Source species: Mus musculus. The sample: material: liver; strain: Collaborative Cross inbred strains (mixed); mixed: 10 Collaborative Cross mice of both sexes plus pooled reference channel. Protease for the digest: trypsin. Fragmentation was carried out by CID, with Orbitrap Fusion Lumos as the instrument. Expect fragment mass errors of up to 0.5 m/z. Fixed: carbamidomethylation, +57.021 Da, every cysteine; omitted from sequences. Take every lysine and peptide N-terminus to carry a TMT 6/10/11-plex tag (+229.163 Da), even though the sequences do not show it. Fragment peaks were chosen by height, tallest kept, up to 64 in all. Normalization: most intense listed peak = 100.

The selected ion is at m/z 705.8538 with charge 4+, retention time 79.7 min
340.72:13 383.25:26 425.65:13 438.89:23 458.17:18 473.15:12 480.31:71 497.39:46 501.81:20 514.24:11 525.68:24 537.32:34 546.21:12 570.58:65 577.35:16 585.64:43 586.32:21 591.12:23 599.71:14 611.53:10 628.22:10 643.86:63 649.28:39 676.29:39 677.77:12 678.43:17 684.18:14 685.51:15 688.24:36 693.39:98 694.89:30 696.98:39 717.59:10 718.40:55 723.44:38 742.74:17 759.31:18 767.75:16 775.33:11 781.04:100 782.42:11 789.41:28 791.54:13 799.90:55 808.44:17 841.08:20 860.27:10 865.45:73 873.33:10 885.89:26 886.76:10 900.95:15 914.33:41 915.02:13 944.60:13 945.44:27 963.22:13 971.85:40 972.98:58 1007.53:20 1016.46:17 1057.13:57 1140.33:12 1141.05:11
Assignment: LHPMGIDGPIDSFAPFHNVNCPR
Certainty: secure, 99%
Next best: none
PTMs: only the fixed ones
Molecular formula: C123[13C]4H191N34[15N]O34S2
Calculated mass: 2819.3839 Da
Cleavages seen: 12 of 22
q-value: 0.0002
From protein: Cleavage and polyadenylation specificity factor subunit 1 (Cpsf1, Q9EPU4)
Position in protein: 961-983
Taxon: Mus musculus
Measured neutral mass: 2819.386 Da
Stretches of unproven order: L1-H2, P9-I10, S12-A14, P15-H17, N18-V19, N20-R23
Peak labels: {"546.21": "y4", "759.31": "y6", "723.44": "y12²⁺", "781.04": "y13²⁺", "885.89": "y15²⁺", "591.12": "y15³⁺", "914.33": "y16²⁺", "971.85": "y17²⁺", "1057.13": "y19²⁺", "480.31": "b2", "577.35": "b3", "383.25": "b5²⁺", "497.39": "b7²⁺", "841.08": "b14²⁺", "628.22": "y5-NH3", "688.24": "b11²⁺ or b17³⁺", "963.22": "b16²⁺ or y17-H2O²⁺"}